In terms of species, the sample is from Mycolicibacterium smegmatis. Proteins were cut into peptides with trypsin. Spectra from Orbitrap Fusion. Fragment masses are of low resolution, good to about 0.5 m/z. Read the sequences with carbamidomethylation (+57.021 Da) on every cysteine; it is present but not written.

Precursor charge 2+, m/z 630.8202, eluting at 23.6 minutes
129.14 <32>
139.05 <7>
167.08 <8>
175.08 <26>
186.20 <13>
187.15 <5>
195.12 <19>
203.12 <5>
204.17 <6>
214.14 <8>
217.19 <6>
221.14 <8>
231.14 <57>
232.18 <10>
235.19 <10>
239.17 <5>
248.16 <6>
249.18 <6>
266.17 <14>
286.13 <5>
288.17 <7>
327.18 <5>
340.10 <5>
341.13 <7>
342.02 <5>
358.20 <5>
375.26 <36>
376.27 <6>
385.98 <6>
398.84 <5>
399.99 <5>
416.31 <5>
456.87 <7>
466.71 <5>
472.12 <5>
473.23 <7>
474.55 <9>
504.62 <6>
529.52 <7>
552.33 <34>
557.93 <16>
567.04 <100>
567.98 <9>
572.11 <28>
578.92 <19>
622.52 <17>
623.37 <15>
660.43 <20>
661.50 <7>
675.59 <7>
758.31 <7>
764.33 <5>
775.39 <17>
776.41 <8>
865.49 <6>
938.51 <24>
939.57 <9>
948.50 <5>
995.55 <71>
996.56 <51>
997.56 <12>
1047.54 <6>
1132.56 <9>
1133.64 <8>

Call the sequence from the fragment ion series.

Neutral mass 1259.626 Da (precursor m/z 630.8202, 2+).

Series: y; read from: C-terminus; start: water plus a proton (19.018):
y1 175.08: +156.06 = R
y2 288.17: +113.09 = L/I
y3 375.26: +87.09 = S
y? 660.43: +285.17 = a gap (could be E + R, or V + W, in either order)
y? 775.39: +114.96 = D
y? 938.51: +163.12 = Y
y? 995.55: +57.04 = G
y? 1132.56: +137.01 = H
Last y ion to MH+: 128.07 = K/Q

The steps fix (K/Q)HGYD<gap 285.17>SLR, where a mass stands for residues that they leave open. Read L as L or I.

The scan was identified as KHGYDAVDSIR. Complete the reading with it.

AVD weighs 285.132, for the gap of 285.17.
Peptide mass: 1259.626 Da (calculated).

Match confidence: very high, 99%
Peaks accounted for: 175.08: y1+, 248.16: b2-H2O+, 266.17: b2+, 288.17: y2+, 358.20: y3-NH3+, 375.26: y3+, 376.27: y3+ isotope, 473.23: y4-NH3+, 557.93: y10-H2O++, 567.04: y10++, 660.43: y6+, 661.50: y6+ isotope, 758.31: y7-NH3+, 775.39: y7+, 776.41: y7+ isotope, 938.51: y8+, 939.57: y8+ isotope, 995.55: y9+, 996.56: y9+ isotope, 1132.56: y10+, 1133.64: y10+ isotope